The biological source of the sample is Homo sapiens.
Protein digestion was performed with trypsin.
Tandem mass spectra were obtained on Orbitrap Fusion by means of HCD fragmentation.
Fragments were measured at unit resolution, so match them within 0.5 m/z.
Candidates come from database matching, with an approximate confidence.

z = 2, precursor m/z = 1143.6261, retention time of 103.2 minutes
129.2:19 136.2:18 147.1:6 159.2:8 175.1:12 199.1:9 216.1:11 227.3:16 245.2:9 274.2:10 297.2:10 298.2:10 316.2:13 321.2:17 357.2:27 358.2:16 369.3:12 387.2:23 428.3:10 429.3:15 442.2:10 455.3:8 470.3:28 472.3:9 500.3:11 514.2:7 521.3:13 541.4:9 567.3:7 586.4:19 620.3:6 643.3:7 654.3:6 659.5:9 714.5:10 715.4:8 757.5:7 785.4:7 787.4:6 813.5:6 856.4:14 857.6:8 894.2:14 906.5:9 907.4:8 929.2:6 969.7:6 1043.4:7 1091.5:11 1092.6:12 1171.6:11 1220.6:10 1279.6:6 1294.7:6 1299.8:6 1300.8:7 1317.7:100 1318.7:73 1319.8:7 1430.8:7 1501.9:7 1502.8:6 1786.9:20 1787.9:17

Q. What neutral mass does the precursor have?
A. Take the m/z, subtract 1.00728, multiply what remains by 2, and you get 2285.238 Da.

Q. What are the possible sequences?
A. ILMAAPGMAIPPFIMNTLEKK - near certain, 99%

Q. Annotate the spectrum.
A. y11 (1317.7), y11 13C (1318.7), y3-NH3 (387.2), y16 (1786.9), y1-H2O (129.2), y16 13C (1787.9), b3 (358.2), b2 (227.3), b4 (429.3), y16++ (894.2), b9 (856.4), b5 (500.3), y10 (1220.6), y6-H2O (714.5), a5 (472.3), y11++ (659.5), a2 (199.1), b9 13C (857.6), y12 (1430.8), b8 (785.4), y11-NH3 (1300.8), a8 (757.5), y13 (1501.9), y1 (147.1), b10 (969.7), y11-H2O (1299.8), b7 (654.3), y13 13C (1502.8)

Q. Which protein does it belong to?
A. Sideroflexin-1 (SFXN1, Q9H9B4), residues 234 to 254.

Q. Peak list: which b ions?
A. b2, b3, b4, b5, b7, b8, b9 and b10.

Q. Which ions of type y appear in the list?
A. y1, y10, y11, y12, y13 and y16.

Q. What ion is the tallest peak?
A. The peak at m/z 1317.7 is the ion y11, which here means the last 11 residues (PPFIMNTLEKK), charge 1+.